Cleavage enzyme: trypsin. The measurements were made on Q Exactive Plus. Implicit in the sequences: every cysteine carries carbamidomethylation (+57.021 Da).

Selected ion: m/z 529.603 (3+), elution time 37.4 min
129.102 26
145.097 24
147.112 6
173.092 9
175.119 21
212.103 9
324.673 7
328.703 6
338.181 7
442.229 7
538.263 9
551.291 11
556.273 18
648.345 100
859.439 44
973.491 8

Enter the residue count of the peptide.
A total of 14 residues.

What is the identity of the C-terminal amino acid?
Arginine [R].

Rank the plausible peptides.
ATPTDKNPNPNVYR
Confidence: 99%

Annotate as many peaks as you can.
mz,ion
175.119,y1
338.181,y2
551.291,y4
648.345,y5
324.673,y5 2+
859.439,y7
973.491,y8
173.092,b2
145.097,a2
212.103,internal NP
442.229,internal PTDK
556.273,internal PTDKN